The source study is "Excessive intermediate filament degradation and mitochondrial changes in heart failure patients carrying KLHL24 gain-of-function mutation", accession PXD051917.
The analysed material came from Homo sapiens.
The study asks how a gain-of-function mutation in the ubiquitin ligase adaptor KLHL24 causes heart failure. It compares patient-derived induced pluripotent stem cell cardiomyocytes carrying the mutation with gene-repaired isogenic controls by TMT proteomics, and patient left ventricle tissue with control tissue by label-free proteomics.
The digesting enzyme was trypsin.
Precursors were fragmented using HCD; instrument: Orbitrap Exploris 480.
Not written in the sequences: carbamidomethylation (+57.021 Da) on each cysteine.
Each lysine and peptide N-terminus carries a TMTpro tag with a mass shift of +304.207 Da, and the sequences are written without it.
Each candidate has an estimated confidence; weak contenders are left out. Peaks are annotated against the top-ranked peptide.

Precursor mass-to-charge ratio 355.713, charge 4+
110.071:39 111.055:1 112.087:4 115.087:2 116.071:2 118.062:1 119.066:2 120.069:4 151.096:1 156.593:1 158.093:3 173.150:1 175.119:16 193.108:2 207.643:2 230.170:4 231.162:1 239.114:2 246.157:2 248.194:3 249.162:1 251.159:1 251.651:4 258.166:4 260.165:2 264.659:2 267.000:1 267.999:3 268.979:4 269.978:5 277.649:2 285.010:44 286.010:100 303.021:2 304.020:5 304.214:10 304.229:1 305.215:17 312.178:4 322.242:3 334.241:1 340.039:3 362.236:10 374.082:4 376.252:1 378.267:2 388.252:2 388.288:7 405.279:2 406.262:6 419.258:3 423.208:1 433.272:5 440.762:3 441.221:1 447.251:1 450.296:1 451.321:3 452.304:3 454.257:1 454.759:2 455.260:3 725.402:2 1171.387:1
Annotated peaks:
  175.12 y1 +R
  312.18 y2 +H
  156.59 y2^2
  441.22 y3 +E
  362.24 b1 +G
  433.27 b2 +A
  158.09 y1-17
  423.21 y3-18
  334.24 a1
  405.28 a2
  110.07 immonium H
  112.09 immonium R-17
  305.22 whole tag
Peptide: GANKEHR
Estimated confidence: 0.99
Modifications: only the fixed ones
Calculated mass: 1418.8239 Da
Explained intensity: 28%
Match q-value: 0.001